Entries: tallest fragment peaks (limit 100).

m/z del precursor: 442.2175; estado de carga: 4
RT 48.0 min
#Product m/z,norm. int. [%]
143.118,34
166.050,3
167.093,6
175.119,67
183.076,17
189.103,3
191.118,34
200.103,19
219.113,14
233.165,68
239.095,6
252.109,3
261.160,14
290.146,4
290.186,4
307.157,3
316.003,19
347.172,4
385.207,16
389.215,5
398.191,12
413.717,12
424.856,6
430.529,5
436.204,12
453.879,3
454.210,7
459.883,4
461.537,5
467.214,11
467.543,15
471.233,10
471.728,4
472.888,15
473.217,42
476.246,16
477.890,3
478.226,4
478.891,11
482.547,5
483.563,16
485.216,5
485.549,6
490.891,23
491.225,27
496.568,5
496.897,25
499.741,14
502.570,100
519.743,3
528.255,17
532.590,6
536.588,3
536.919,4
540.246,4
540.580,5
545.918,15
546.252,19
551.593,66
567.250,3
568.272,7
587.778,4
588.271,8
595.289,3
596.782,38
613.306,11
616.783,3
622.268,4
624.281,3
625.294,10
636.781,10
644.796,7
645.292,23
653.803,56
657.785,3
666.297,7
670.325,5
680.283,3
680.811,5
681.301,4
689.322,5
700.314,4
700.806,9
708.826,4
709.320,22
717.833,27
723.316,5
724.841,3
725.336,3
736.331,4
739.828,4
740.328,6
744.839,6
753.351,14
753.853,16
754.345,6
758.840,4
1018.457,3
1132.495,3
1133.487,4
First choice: LFAQNHND[Carbamidomethyl]RHSVDR
Assignment confidence: 0.60
Close rivals: LFAQNH[Carbamidomethyl]NDRHSVDR, probability 0.05; something unlisted, probability 0.35
Localization is not certain.
Precursor neutral mass: 1764.841 Da
Peak assignments under the best match:
| m/z | ion |
|---|---|
| 175.119 | y1 |
| 290.146 | y2 |
| 389.215 | y3 |
| 476.246 | y4 |
| 613.306 | y5 |
| 307.157 | y5^2+ |
| 385.207 | y6^2+ |
| 471.233 | y7^2+ |
| 528.255 | y8^2+ |
| 596.782 | y9^2+ |
| 398.191 | y9^3+ |
| 653.803 | y10^2+ |
| 436.204 | y10^3+ |
| 717.833 | y11^2+ |
| 478.891 | y11^3+ |
| 753.351 | y12^2+ |
| 502.570 | y12^3+ |
| 551.593 | y13^3+ |
| 261.160 | b2 |
| 689.322 | b11^2+ |
| 459.883 | b11^3+ |
| 595.289 | y5-H2O |
| 519.743 | y8-NH3^2+ |
| 587.778 | y9-H2O^2+ |
| 588.271 | y9-NH3^2+ |
| 644.796 | y10-H2O^2+ |
| 645.292 | y10-NH3^2+ |
| 708.826 | y11-H2O^2+ |
| 709.320 | y11-NH3^2+ |
| 744.839 | y12-NH3^2+ |
| 568.272 | b9-H2O^2+ |
| 680.811 | b11-NH3^2+ |
| 233.165 | a2 |
| 191.118 | FA-CO internal |
| 200.103 | AQ internal |
| 219.113 | FA internal |
| 252.109 | NH internal |
| 347.172 | FAQ internal |
| 753.853 | y12^2+ isotope |

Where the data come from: The sample was obtained from Arabidopsis thaliana. The study examines arginine methylation of the Arabidopsis silencing effector AGO1 and the PRMT enzymes responsible. An AGO1 protein band excised from SDS-PAGE was digested and analysed by LC-MS/MS to map symmetric and asymmetric arginine dimethylation sites. Conditions of this sample: extract: in-gel trypsin digest. Proteolysis: trypsin. Acquisition instrument: Q Exactive.